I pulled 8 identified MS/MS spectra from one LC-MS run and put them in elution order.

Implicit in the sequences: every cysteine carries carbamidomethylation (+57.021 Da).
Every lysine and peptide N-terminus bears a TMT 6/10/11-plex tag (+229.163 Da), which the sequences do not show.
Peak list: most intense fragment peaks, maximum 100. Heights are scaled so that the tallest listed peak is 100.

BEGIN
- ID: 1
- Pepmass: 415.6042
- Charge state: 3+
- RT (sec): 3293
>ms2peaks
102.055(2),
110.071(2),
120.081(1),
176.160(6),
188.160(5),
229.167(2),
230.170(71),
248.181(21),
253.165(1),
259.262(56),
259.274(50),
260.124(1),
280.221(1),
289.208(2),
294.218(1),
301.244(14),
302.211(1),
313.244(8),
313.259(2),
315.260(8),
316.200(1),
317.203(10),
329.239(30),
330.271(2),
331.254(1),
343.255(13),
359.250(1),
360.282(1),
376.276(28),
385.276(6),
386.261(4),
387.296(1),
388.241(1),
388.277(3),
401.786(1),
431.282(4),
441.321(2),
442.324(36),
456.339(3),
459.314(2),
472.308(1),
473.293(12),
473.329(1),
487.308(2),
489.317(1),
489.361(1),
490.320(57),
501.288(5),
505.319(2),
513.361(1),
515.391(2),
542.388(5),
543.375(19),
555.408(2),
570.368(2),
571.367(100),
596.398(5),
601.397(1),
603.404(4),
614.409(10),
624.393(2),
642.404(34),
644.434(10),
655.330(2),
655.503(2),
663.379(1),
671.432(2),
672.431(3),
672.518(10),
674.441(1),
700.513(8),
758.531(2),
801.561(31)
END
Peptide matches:
1. VLEAINK, confident
Calculated monoisotopic mass: 1243.7906 Da
Labelled peaks:
- 102.055: Imm-E
- 230.170: intact tag
- 301.244: a1
- 329.239: b1
- 359.250: y1-NH3
- 376.276: y1
- 442.324: b2
- 472.308: y2-H2O
- 473.293: y2-NH3
- 490.320: y2
- 543.375: a3
- 571.367: b3
- 603.404: y3
- 614.409: a4
- 624.393: b4-H2O
- 642.404: b4
- 674.441: y4

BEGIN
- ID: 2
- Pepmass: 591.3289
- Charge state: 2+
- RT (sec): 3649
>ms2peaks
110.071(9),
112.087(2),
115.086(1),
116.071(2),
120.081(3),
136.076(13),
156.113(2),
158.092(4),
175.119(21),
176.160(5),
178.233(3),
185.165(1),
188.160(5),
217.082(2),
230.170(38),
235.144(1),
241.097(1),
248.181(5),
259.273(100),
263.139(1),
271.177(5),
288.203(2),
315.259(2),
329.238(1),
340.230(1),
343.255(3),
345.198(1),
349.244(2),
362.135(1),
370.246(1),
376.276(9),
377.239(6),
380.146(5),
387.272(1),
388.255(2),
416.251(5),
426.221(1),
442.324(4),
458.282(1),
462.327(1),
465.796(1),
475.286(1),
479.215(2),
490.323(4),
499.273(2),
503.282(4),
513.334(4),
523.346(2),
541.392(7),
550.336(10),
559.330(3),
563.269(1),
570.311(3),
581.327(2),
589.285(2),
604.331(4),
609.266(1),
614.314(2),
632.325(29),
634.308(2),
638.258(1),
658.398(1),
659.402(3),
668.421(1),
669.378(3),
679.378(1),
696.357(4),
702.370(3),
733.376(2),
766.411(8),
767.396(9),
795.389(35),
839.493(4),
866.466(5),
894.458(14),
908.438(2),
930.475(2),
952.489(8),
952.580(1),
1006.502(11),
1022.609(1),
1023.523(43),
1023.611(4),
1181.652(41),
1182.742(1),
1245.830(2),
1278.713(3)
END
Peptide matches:
1. WSEYVLR, confident
Calculated monoisotopic mass: 1180.6443 Da
Labelled peaks:
- 112.087: Imm-R-NH3
- 136.076: Imm-Y
- 158.092: y1-NH3
- 175.119: y1
- 230.170: intact tag
- 271.177: y2-NH3
- 288.203: y2
- 362.135: internal SEY-H2O
- 370.246: y3-NH3
- 380.146: internal SEY
- 387.272: y3
- 388.255: a1
- 416.251: b1
- 475.286: a2
- 479.215: internal SEYV
- 503.282: b2
- 550.336: y4
- 604.331: a3
- 614.314: b3-H2O
- 632.325: b3
- 679.378: y5
- 766.411: y6
- 767.396: a4
- 795.389: b4
- 866.466: a5
- 894.458: b5
- 1181.652: precursor

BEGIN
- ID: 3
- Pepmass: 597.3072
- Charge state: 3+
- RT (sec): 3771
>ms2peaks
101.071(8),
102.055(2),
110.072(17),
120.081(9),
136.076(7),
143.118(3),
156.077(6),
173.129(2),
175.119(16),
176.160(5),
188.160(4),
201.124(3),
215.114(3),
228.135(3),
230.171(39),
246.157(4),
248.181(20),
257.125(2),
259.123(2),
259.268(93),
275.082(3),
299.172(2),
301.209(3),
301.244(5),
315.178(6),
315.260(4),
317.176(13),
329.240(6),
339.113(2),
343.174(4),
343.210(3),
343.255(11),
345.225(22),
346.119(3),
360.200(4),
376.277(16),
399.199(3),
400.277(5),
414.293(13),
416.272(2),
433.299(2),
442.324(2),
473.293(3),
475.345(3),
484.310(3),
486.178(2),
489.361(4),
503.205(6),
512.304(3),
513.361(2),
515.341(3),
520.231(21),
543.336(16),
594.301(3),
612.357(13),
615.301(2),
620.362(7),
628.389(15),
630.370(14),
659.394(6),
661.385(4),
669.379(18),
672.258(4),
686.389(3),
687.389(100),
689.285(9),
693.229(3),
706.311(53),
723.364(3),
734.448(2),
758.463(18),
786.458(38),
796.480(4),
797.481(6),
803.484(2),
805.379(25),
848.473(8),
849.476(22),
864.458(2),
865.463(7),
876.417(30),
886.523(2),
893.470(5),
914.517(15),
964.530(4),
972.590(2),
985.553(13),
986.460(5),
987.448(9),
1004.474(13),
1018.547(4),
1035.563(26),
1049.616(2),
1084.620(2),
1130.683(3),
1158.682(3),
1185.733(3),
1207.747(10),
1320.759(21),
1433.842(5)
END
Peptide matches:
1. LAESGVQAVWCNAR, fairly confident
Calculated monoisotopic mass: 1788.9144 Da
Labelled peaks:
- 101.071: Imm-Q
- 102.055: Imm-E
- 175.119: y1
- 228.135: internal VQ
- 230.171: intact tag
- 246.157: y2
- 275.082: internal CN
- 299.172: internal VQA
- 315.260: a1
- 343.174: y3-NH3
- 343.255: b1
- 346.119: internal CNA
- 360.200: y3
- 414.293: b2
- 503.205: y4-NH3
- 515.341: a3
- 520.231: y4
- 543.336: b3
- 612.357: b4-H2O
- 615.301: y11-H2O++
- 630.370: b4
- 659.394: a5
- 669.379: b5-H2O
- 687.389: b5
- 689.285: y5-NH3
- 706.311: y5
- 758.463: a6
- 786.458: b6
- 805.379: y6
- 876.417: y7
- 886.523: a7
- 914.517: b7
- 985.553: b8
- 987.448: y8-NH3
- 1004.474: y8
- 1084.620: b9

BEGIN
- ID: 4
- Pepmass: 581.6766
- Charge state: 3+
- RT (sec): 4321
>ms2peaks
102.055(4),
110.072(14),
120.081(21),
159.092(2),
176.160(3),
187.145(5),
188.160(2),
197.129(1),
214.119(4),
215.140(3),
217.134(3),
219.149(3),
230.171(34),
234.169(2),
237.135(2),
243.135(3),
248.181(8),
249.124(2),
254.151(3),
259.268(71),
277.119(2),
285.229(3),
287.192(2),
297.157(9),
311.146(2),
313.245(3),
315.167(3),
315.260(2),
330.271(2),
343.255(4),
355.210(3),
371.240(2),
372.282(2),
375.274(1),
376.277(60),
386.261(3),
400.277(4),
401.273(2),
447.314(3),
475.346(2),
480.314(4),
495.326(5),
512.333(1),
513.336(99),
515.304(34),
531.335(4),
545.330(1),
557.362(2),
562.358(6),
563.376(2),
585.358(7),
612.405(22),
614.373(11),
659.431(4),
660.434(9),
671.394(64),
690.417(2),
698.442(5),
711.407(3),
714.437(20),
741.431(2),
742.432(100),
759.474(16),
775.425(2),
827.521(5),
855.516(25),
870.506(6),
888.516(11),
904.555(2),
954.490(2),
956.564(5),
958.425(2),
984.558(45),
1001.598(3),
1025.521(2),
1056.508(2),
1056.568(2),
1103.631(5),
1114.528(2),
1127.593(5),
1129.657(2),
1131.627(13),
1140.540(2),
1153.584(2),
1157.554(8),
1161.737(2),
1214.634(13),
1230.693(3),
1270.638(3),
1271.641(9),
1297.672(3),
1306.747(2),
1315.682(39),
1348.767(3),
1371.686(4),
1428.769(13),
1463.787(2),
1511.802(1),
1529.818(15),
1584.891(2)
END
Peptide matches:
1. GLDVGAIEFVHK, confident
Calculated monoisotopic mass: 1742.0133 Da
Labelled peaks:
- 102.055: Imm-E
- 110.072: Imm-H
- 120.081: Imm-F
- 215.140: internal IE-CO
- 230.171: intact tag
- 237.135: internal VH
- 243.135: internal IE
- 249.124: internal EF-CO
- 277.119: internal EF
- 287.192: b1
- 372.282: a2
- 376.277: y1
- 400.277: b2
- 495.326: y2-H2O
- 513.336: y2
- 515.304: b3
- 612.405: y3
- 614.373: b4
- 671.394: b5
- 714.437: a6
- 742.432: b6
- 759.474: y4
- 827.521: a7
- 855.516: b7
- 870.506: y5-H2O
- 888.516: y5
- 956.564: a8
- 984.558: b8
- 1001.598: y6
- 1103.631: a9
- 1129.657: y8
- 1131.627: b9
- 1230.693: b10

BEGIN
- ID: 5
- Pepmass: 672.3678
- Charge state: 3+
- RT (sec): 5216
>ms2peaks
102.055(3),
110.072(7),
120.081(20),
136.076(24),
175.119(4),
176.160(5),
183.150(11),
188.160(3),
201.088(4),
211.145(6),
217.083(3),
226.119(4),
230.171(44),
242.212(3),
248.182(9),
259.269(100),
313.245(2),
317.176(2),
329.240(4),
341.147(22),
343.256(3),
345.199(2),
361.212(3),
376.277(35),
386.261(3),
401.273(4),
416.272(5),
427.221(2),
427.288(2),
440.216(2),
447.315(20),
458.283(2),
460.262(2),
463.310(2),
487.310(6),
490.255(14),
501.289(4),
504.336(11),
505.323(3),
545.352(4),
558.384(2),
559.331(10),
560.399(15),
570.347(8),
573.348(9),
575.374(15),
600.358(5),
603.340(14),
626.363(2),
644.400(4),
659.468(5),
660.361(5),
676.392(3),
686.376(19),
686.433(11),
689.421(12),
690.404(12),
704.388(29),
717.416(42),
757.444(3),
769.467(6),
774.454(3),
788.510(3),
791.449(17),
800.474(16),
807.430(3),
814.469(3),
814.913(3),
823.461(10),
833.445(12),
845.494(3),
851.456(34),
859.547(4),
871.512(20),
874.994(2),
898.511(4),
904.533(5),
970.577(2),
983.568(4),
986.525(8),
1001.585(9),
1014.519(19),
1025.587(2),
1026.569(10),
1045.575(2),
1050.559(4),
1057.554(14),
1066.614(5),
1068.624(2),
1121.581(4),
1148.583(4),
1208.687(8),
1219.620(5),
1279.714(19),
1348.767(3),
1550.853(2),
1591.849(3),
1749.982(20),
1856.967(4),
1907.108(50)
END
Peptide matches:
1. MEITFYPLTDAQK, confident
Calculated monoisotopic mass: 2014.0851 Da
Labelled peaks:
- 102.055: Imm-E
- 120.081: Imm-F
- 136.076: Imm-Y
- 230.171: intact tag
- 361.212: b1
- 376.277: y1
- 427.221: internal PLTD
- 487.310: y2-NH3
- 490.255: b2
- 504.336: y2
- 575.374: y3
- 603.340: b3
- 676.392: a4
- 686.376: b4-H2O
- 690.404: y4
- 704.388: b4
- 791.449: y5
- 823.461: a5
- 833.445: b5-H2O
- 851.456: b5
- 904.533: y6
- 983.568: y7-H2O
- 986.525: a6
- 1001.585: y7
- 1014.519: b6

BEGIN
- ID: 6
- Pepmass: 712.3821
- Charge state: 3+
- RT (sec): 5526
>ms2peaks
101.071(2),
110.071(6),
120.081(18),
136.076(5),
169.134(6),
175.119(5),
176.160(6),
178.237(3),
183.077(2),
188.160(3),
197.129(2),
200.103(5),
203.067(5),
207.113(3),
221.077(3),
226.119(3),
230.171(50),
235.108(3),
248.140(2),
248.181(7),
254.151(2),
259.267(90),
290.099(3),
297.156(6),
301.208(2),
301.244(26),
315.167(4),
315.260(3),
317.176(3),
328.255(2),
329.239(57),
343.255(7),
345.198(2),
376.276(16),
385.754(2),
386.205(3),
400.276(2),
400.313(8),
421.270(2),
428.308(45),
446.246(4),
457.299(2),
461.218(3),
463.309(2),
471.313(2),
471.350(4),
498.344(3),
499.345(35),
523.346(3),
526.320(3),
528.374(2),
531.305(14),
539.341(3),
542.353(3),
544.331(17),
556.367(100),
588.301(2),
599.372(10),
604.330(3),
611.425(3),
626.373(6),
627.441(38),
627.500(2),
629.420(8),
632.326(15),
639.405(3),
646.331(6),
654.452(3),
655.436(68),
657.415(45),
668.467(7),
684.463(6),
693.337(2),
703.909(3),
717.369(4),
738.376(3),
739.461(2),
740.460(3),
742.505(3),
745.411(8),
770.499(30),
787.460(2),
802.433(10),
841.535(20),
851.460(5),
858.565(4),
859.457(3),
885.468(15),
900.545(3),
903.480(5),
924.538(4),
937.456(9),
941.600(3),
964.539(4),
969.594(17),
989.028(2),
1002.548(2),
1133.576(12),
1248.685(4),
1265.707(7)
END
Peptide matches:
1. DTWIGTVPVGYADGWLR, fairly confident
Calculated monoisotopic mass: 2134.1050 Da
Labelled peaks:
- 136.076: Imm-Y
- 175.119: y1
- 230.171: intact tag
- 345.198: b1
- 446.246: b2
- 531.305: y4
- 604.330: a3
- 632.326: b3
- 646.331: y5
- 717.369: y6
- 745.411: b4
- 802.433: b5
- 885.468: b6-H2O
- 903.480: b6
- 937.456: y8
- 1002.548: b7
- 1133.576: y10

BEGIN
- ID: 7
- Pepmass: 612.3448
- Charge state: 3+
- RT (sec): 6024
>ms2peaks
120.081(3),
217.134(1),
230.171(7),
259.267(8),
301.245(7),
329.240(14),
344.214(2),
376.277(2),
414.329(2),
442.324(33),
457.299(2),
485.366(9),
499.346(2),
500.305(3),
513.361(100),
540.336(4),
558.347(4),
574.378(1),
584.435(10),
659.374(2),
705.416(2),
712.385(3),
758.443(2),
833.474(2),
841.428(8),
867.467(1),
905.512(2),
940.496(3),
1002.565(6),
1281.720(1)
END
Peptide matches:
1. NITFQPFVEEIIR, fairly confident
Calculated monoisotopic mass: 1834.0192 Da
Labelled peaks:
- 120.081: Imm-F
- 230.171: intact tag
- 344.214: b1
- 457.299: b2
- 540.336: b3-H2O
- 558.347: b3
- 659.374: y5
- 705.416: b4
- 758.443: y6
- 833.474: b5
- 905.512: y7
- 1002.565: y8

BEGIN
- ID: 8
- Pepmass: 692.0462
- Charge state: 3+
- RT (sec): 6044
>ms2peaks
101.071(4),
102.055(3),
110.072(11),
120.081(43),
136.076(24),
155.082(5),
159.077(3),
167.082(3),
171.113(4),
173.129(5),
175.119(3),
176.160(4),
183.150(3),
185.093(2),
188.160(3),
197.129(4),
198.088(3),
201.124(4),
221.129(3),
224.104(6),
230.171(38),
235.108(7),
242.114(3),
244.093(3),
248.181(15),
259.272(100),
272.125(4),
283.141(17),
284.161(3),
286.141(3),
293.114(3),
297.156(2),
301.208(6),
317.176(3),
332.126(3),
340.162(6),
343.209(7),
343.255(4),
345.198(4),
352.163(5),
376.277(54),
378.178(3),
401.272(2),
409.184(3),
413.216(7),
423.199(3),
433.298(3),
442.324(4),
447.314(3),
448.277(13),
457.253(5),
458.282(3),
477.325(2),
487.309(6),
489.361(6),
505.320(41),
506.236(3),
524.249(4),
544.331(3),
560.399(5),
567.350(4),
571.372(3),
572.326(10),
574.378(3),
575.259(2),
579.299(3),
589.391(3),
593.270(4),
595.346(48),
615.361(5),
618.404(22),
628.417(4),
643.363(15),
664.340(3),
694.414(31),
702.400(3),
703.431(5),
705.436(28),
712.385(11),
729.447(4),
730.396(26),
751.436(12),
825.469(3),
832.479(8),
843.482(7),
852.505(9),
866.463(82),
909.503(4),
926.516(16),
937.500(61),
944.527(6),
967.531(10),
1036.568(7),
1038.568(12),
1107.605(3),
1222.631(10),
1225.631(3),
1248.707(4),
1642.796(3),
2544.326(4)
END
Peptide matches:
1. AFFVGDAVADFSLEK, confident
Calculated monoisotopic mass: 2073.1188 Da
Labelled peaks:
- 102.055: Imm-E
- 120.081: Imm-F
- 171.113: internal AV
- 173.129: internal SL-CO
- 201.124: internal SL
- 230.171: intact tag
- 235.108: internal FS
- 244.093: internal GDA
- 272.125: internal VGD
- 286.141: internal DAV
- 301.208: b1
- 376.277: y1
- 448.277: b2
- 487.309: y2-H2O
- 505.320: y2
- 567.350: a3
- 595.346: b3
- 618.404: y3
- 694.414: b4
- 705.436: y4
- 751.436: b5
- 852.505: y5
- 866.463: b6
- 909.503: a7
- 937.500: b7
- 967.531: y6
- 1036.568: b8
- 1038.568: y7
- 1107.605: b9
- 1222.631: b10

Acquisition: The sample analysed here came from Bacillus subtilis PY79. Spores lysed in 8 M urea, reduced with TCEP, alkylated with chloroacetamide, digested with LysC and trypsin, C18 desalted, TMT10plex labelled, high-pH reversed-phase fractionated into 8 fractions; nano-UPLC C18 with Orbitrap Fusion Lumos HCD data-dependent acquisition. Recorded for this sample: strain: PY79; material: mature spores; extract: high pH reversed-phase peptide fraction; fraction: 5. Proteolysis was carried out with trypsin.